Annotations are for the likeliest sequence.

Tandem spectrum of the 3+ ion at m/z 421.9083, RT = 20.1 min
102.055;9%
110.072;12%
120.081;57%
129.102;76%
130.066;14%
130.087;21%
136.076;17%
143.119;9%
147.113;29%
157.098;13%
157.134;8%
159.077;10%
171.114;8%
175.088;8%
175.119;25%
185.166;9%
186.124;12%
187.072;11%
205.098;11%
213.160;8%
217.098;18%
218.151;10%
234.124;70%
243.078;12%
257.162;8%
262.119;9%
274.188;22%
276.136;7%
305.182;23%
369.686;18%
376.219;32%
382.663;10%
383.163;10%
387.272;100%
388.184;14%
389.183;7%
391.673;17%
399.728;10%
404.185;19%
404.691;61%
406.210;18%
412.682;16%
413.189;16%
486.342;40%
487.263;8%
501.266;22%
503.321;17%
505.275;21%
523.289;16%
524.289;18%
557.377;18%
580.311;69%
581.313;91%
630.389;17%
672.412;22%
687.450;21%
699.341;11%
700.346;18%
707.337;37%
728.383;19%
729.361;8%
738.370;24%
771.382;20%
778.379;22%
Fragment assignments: y1 +R = 175.119; y2 +V = 274.188; y3 +L = 387.272; y4 +V = 486.342; y5 +A = 557.377; y6 +D = 672.412; b3 +KYN = 406.210; b4 +V = 505.275; b6 +SD = 707.337; b7 +A = 778.379; y2-17 = 257.162; b3-17 = 389.183; b4-18 = 487.263; immonium Y = 136.076
Assignment: KYNVSDAVLVR [almost certain, 99%]
Molecular formula: C56H94N16O17
Monoisotopic mass: 1262.6983 Da
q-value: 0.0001
Protein: Molybdenum cofactor biosynthesis protein:MoeA N-terminal region, domain I and II:MoeA C-terminal, domain IV (MMP0545, Q6LZS8)
Observed mass: 1262.703 Da
Residues the ladder does not order: K1-N3
Another precursor seems to contribute: NFGFAGTK, 2+, precursor 421.22. Ions: y1 = 147.113; b2 = 262.119; y3 = 305.182; y4 = 376.219; y5 = 523.289; y6 = 580.311

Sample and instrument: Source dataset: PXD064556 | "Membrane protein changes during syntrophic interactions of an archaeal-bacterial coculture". The study covers Nitratidesulfovibrio vulgaris str. Hildenborough and Methanococcus maripaludis S2. The sample: treatment: monoculture; material: whole cells; medium: CCMA medium, anaerobic, 37 °C; time: stationary phase. Protein digestion was performed with trypsin. The peptide ions were fragmented by HCD; the mass spectrometer was Orbitrap Exploris 480.